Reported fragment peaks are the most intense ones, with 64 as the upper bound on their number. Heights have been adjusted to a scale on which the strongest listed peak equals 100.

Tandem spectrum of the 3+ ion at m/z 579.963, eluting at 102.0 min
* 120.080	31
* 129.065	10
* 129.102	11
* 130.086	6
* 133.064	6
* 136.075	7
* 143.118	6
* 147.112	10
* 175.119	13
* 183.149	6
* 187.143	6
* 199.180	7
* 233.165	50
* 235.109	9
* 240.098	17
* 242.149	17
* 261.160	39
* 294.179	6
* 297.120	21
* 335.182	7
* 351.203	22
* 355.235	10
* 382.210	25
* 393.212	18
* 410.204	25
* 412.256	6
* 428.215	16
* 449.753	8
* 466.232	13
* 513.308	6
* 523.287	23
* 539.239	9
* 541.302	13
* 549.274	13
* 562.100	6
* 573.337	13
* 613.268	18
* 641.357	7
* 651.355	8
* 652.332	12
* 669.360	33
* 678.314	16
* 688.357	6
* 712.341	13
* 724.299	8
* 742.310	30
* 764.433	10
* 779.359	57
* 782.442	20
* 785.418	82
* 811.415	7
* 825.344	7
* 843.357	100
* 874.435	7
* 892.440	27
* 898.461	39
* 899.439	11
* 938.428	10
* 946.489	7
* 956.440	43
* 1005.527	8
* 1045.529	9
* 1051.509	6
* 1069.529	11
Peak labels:
m/z 843.357: y(7)
m/z 779.359: y(7)-CH4SO
m/z 956.440: y(8)
m/z 669.360: b(6)
m/z 120.080: immonium F
m/z 742.310: y(6)
m/z 892.440: y(8)-CH4SO
m/z 410.204: b(4)-H2O
m/z 523.287: b(5)-H2O
m/z 351.203: y(3)
m/z 297.120: b(3)-H2O
m/z 782.442: b(7)
m/z 613.268: y(5)
m/z 240.098: b(2)-H2O
m/z 242.149: internal LQ
m/z 678.314: y(6)-CH4SO
m/z 428.215: b(4)
m/z 541.302: b(5)
m/z 466.232: y(4)
m/z 652.332: b(6)-NH3
m/z 1069.529: y(9)
m/z 129.102: y(1)-H2O
m/z 147.112: y(1)
m/z 938.428: y(8)-H2O
m/z 764.433: b(7)-H2O
m/z 355.235: internal LLQ
m/z 724.299: y(6)-H2O
m/z 1005.527: y(9)-CH4SO
m/z 651.355: b(6)-H2O
m/z 825.344: y(7)-H2O
m/z 294.179: y(2)
m/z 412.256: internal QGLL
m/z 1051.509: y(9)-H2O
m/z 513.308: a(5)
m/z 130.086: y(1)-NH3
Best candidate: EQGLLQILTEM[Oxidation]DGFK
Estimated probability: 0.99
Mods: oxidation on M11; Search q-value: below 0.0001; From protein: Inactive ATP-dependent zinc metalloprotease FTSHI 4 (KIW84_051984, A0A9D4WMH4); Location: 424-438; Protein's organism: Pisum sativum; Order taken from the database: E1-L4

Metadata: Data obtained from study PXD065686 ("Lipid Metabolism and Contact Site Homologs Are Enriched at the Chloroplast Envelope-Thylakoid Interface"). The sample originates from Lathyrus oleraceus. Recorded for this sample: material: chloroplast membrane fraction; extract: sucrose gradient membrane fraction, in-gel tryptic digest. The proteins were cleaved with trypsin. Recorded on Orbitrap Eclipse.